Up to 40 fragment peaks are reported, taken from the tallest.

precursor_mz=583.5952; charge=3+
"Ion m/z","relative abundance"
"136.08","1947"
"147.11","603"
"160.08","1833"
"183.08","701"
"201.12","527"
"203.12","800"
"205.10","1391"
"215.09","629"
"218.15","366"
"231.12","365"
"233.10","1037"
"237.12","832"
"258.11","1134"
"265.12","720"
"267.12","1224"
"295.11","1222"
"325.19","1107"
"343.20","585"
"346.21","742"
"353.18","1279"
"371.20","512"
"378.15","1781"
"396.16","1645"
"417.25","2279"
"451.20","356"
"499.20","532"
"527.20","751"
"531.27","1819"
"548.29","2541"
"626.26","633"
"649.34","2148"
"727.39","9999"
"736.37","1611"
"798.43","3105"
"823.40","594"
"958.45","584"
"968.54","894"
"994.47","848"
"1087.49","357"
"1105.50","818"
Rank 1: MTYMVEGGGSSTMAQAK
Conf.: 99%
Close rivals: none
Formula: C71H117N19O26S3
Calculated mass: 1747.7579 Da
Precursor neutral mass: 1747.764 Da
Residues the ladder does not order: M1-T2
Fragment annotation: 147.11 y1, 218.15 y2, 346.21 y3, 417.25 y4, 548.29 y5, 649.34 y6, 736.37 y7, 823.40 y8, 994.47 y11, 233.10 b2, 396.16 b3, 527.20 b4, 626.26 b5, 201.12 y2-NH3, 1105.50 y12-H2O, 215.09 b2-H2O, 378.15 b3-H2O, 205.10 a2, 499.20 a4, 203.12 int(MV-CO), 231.12 int(MV), 237.12 int(TY-CO), 265.12 int(TY), 267.12 int(YM-CO), 295.11 int(YM), 136.08 Imm-Y

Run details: The sample material stems from Homo sapiens. The technique used to fragment the peptides was HCD.